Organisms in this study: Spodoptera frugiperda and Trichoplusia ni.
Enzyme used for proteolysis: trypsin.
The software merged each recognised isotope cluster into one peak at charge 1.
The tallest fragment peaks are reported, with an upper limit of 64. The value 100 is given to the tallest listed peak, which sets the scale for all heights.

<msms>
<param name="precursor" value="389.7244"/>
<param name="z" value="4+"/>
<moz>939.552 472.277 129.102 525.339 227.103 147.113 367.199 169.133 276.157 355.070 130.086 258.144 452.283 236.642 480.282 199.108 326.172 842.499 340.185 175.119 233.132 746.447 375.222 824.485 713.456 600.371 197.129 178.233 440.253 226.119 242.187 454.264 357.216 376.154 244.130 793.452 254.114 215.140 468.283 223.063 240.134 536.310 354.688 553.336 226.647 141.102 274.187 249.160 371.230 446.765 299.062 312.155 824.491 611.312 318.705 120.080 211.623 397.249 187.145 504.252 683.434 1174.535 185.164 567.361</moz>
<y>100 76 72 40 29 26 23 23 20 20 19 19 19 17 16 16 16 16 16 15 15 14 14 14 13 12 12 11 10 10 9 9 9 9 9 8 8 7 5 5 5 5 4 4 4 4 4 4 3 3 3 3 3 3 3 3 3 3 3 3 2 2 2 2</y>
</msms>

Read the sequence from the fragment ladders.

Precursor (4+) at m/z 389.7244: neutral mass 1554.868 Da.

y ions, from the C-terminus, starting at water plus a proton (19.018):
y1 147.113: +128.095 = K
y2 276.157: +129.044 = E
y3 375.222: +99.065 = V
y4 472.277: +97.055 = P
y5 600.371: +128.094 = K
y6 713.456: +113.085 = L/I
y7 842.499: +129.043 = E
y8 939.552: +97.053 = P
Gap between the last y ion and the whole peptide (MH+): 616.32 = a stretch that the mass alone does not identify

b fragments, read from the N-terminus, starting with one proton (1.007):
b 376.154: +375.147 = a stretch that the mass alone does not identify
b 504.252: +128.098 = K

b 504.252 plus y 939.552 differs from the neutral mass plus two protons by 113.08 = L/I

Sequence with mass gaps: (375.147 Da)KLPELKPVEK. Each L may be isoleucine.

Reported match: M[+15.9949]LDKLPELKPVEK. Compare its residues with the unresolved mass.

- M[+15.9949]LD: calculated 375.146, observed 375.147
Whole peptide: calculated 1554.869 Da, measured 1554.868.

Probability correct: 99%
Interpreted peaks:
129.102  y1-H2O
130.086  y1-NH3
147.113  y1
197.129  b2-CH4SO
199.108  int PE-CO
227.103  int PE
233.132  a2
236.642  y4^2
242.187  int KL
244.130  int DK
258.144  y2-H2O
276.157  y2
312.155  b3-CH4SO
326.172  int PVE
340.185  int LPE
357.216  y3-H2O
371.230  int ELK
375.222  y3
376.154  b3
440.253  b4-CH4SO
454.264  y4-H2O
468.283  int KLPE
472.277  y4
504.252  b4
553.336  b5-CH4SO
600.371  y5
713.456  y6
824.485  y7-H2O
842.499  y7
939.552  y8